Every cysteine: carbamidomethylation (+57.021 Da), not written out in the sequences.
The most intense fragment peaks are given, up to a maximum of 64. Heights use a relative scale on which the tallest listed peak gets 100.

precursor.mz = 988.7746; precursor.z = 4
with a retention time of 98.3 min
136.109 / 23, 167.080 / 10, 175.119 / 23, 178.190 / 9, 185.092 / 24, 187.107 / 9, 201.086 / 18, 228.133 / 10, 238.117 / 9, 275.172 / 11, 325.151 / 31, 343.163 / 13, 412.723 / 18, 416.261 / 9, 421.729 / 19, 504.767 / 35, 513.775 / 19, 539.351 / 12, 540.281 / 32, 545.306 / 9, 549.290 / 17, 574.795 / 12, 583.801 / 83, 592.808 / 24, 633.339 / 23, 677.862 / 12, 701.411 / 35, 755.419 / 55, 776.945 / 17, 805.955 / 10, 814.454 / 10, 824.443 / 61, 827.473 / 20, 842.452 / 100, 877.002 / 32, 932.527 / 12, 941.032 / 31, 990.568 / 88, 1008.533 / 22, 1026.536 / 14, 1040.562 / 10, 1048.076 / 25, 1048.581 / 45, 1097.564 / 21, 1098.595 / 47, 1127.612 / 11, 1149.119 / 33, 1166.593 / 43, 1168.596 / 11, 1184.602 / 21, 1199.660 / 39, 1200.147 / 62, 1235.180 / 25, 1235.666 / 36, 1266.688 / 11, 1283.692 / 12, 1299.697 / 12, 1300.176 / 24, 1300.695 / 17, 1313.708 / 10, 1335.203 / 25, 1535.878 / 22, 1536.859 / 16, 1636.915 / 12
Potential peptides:
* [+32.0564]-MK[+32.0564]GSASESPSASVAEATTTDVQVTPTALLQLDREQIR | fairly confident
Molecular formula: C166H275[2H]8N47O61S | Monoisotopic mass: 3951.0710 Da | Mass error: -0.4 ppm | Intensity explained: 83% | Protein: Ribosomal L1 domain-containing protein 1 (Rsl1d1, Q8BVY0) | Residues whose order the peaks leave open: M1-A5, S6-E7, P9-S10, P25-D32, Q35-I36
Annotated peaks:
a1	136.109
int. SP-H2O	167.080
y1	175.119
int. SP	185.092
int. SV	187.107
int. AE	201.086
int. VQ	228.133
int. DVQ	343.163
b8-H2O++	412.723
y3	416.261
b8++	421.729
b10-H2O++	504.767
b10++	513.775
b5	539.351
b11-H2O++	540.281
y4	545.306
b11++	549.290
b12-H2O++	583.801
b12++	592.808
b13-H2O++	633.339
b14++	677.862
y5	701.411
b7	755.419
y13++	776.945
a8	814.454
b8-H2O	824.443
y14++	827.473
b8	842.452
y15++	877.002
y16-NH3++	932.527
y16++	941.032
y17++	990.568
b10-H2O	1008.533
b10	1026.536
y8-NH3	1040.562
y18++	1048.076
y18++ isotope	1048.581
b11	1097.564
y19++	1098.595
y20++	1149.119
b12-H2O	1166.593
b12	1184.602
y21++	1199.660
y22++	1235.180
b13	1283.692
y23++	1299.697
y24++	1335.203
y13-NH3	1535.878
y14-NH3	1636.915

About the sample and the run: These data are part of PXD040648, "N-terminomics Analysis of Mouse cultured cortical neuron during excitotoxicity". The sample is from Mus musculus. The sample: strain: C57BL/6; material: primary cortical neurons (embryonic, 7 days in vitro); medium: neurobasal medium with B27; extract: N-terminal peptide enrichment (TAILS); fraction: fraction 2. Protease used: trypsin. MS/MS on LTQ Orbitrap, fragmentation by HCD.